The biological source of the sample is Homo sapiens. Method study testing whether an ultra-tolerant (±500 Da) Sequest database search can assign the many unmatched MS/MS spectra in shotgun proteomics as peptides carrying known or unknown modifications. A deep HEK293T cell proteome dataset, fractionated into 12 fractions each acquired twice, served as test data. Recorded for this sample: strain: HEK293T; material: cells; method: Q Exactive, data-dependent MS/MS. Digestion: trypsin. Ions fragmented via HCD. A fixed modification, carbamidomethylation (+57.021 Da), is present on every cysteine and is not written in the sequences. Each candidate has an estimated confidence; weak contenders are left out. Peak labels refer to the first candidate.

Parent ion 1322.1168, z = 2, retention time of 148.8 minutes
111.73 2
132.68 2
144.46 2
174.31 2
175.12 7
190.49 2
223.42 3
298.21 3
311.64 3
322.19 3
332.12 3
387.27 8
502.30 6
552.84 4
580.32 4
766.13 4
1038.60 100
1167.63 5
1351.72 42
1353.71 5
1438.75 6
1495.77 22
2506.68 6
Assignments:
y1	175.12
y3	387.27
y4	502.30
y9	1038.60
y10	1167.63
y12	1351.72
y13	1438.75
y14	1495.77
Best hit: VDENENCSSLGSPSEPPQTLDLVR (confidence 90%)
Modifications: only the fixed ones
Calculated monoisotopic mass: 2642.2130 Da
Precursor error: +2.3 ppm
Share of listed intensity explained: 80%
Cleavages seen: 8 of 23
Taxon: Homo sapiens
Precursor neutral mass: 2642.219 Da
Residues whose order the peaks leave open: V1-L10, P13-S14, P16-L20, L22-V23